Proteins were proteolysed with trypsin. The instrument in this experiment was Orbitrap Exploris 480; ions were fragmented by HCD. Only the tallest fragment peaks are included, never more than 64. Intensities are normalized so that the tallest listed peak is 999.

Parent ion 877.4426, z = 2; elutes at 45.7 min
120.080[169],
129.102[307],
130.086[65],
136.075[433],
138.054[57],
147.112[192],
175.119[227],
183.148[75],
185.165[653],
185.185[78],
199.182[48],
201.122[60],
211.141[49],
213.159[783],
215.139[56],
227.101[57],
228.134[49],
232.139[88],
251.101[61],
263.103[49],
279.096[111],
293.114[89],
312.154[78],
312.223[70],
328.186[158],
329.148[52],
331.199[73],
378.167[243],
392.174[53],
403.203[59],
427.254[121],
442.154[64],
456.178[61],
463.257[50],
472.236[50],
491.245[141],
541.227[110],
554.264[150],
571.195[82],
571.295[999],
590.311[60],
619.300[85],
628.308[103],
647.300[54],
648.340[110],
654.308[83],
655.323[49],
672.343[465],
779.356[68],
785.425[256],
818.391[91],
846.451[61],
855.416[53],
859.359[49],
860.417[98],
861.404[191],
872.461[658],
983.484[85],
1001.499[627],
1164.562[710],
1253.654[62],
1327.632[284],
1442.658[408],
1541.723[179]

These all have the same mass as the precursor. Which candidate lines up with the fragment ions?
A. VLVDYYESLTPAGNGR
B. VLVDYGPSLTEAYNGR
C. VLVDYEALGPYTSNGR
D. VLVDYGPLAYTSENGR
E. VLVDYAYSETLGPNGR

Candidate A. In terms of matched b and y ions, the counts are 16 for A, 10 for B, 10 for C, 10 for D and 10 for E.

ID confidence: 99%
Annotation: 136.075 immonium Y; 175.119 y1; 185.165 a2; 201.122 internal SL; 213.159 b2; 215.139 internal LT; 232.139 y2; 251.101 internal DY-CO; 279.096 internal DY; 293.114 internal YE; 312.223 b3; 328.186 internal LVD; 378.167 internal VDY; 403.203 y4; 427.254 b4; 456.178 internal YYE; 541.227 internal VDYY; 554.264 y6-NH3; 571.295 y6; 590.311 b5; 655.323 y7-NH3; 672.343 y7; 785.425 y8; 872.461 y9; 983.484 y10-H2O; 1001.499 y10; 1164.562 y11; 1327.632 y12; 1442.658 y13; 1541.723 y14